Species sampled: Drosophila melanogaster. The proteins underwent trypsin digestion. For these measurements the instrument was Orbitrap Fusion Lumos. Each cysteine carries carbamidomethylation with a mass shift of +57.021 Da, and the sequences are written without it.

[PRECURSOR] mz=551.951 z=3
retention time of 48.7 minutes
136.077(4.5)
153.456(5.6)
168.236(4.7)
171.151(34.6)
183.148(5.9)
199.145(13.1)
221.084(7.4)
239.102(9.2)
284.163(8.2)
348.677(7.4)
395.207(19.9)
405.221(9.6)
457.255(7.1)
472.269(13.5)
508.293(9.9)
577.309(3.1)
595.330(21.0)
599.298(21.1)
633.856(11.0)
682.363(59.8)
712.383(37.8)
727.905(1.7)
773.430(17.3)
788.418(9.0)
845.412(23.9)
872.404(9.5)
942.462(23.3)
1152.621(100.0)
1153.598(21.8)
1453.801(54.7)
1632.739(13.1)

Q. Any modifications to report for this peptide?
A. No, there is none to report.

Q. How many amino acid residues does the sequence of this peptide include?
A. It has 14 residues.

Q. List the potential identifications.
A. AIHYNLPYSSLYGR
How sure: 99%
Lower-ranked matches: none close

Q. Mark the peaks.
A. 136.077 = immonium Y, 395.207 = y(3), 405.221 = b(7)^2, 508.293 = y(4), 577.309 = y(5)-H2O, 595.330 = y(5), 599.298 = b(5), 682.363 = y(6), 712.383 = b(6), 845.412 = y(7), 942.462 = y(8)

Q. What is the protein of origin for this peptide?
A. Pipsqueak, isoform O (psq, A0A6M3Q7H0), residues 895 to 908.

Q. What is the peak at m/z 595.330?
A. For m/z 595.330, the assignment is y(5): the last 5 residues (SLYGR), charge 1+.